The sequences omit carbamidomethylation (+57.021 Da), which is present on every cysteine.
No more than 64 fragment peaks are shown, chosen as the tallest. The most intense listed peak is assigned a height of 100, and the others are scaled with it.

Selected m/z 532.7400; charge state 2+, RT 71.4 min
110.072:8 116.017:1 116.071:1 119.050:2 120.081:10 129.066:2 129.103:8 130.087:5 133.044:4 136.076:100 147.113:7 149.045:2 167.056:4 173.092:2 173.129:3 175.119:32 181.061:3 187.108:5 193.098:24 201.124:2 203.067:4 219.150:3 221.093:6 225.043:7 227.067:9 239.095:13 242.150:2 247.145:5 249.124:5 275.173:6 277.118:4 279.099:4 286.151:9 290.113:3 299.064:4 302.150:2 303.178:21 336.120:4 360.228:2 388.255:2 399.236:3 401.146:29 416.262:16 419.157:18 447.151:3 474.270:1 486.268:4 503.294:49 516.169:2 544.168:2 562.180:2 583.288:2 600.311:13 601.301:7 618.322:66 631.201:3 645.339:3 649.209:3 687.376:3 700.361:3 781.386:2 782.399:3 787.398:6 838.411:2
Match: [Gln->pyro-Glu]-QDGYDSLQR - 90%
Modified residues: cyclisation to pyroglutamate on the N-terminus | Theoretical neutral mass: 1063.4571 Da | Error: +7.9 ppm | Bond coverage: 7 of 8 | Protein's organism: Homo sapiens | Order taken from the database: Q1-D2
Assignments: 175.119 = y1 +R | 303.178 = y2 +Q | 416.262 = y3 +L | 503.294 = y4 +S | 618.322 = y5 +D | 781.386 = y6 +Y | 838.411 = y7 +G | 227.067 = b2 +[Gln->pyro-Glu]-QD | 447.151 = b4 +GY | 562.180 = b5 +D | 649.209 = b6 +S | 286.151 = y2-NH3 | 399.236 = y3-NH3 | 486.268 = y4-NH3 | 600.311 = y5-H2O | 601.301 = y5-NH3 | 544.168 = b5-H2O | 631.201 = b6-H2O | 419.157 = a4 | 173.129 = int. SL-CO | 193.098 = int. GY-CO | 201.124 = int. SL | 203.067 = int. DS | 221.093 = int. GY | 242.150 = int. LQ | 279.099 = int. YD | 336.120 = int. DGY | 136.076 = immonium Y

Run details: This sample is of Homo sapiens origin. Sample conditions: strain: HEK293T; material: cells; method: Q Exactive, data-dependent MS/MS. The proteins were cleaved with trypsin. The fragments were produced by HCD.